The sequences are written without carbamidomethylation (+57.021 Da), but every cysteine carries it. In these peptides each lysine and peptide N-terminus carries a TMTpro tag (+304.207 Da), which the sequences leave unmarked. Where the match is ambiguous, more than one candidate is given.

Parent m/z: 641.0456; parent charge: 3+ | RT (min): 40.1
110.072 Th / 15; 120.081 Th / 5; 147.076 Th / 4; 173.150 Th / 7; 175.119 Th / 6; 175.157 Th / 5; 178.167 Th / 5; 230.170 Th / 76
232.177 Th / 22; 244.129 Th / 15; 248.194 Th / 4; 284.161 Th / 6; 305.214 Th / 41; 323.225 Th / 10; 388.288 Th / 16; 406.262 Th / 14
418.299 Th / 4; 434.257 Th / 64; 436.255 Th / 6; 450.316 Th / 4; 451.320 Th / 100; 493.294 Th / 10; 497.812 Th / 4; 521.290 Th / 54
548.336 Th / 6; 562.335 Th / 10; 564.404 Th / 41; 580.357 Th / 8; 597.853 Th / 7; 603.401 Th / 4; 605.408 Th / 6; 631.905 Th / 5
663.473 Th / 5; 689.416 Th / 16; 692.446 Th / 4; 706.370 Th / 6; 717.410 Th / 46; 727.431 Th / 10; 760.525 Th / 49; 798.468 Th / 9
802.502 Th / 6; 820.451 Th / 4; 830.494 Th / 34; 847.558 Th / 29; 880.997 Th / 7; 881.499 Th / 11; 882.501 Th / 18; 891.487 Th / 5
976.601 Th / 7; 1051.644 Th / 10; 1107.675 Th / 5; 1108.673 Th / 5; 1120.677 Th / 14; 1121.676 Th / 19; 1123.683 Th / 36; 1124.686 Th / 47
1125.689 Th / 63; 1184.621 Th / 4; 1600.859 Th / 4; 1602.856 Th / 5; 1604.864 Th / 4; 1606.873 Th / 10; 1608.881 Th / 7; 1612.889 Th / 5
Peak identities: immonium F = 120.081 | tag ion = 305.214 | y1 = 451.320 | b3 2+ = 497.812 | b4 2+ = 562.335 | y2 = 580.357 | b5 2+ = 597.853 | y3 = 727.431 | y4 = 798.468 | b3-H2O = 976.601 | y7 = 1184.621
Peptide: KEQEAFEK
ID confidence: 0.99
Precursor mass error: +0.6 ppm; Share of listed intensity explained: 19%; Residues whose order the peaks leave open: E2-Q3

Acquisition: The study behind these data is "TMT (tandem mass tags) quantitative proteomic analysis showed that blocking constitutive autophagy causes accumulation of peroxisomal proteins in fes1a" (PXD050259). Sample species: Arabidopsis thaliana. Sample conditions: material: seedlings; medium: MS solid medium. Digestion of the proteins employed trypsin. Which instrument and fragmentation? Q Exactive HF and HCD.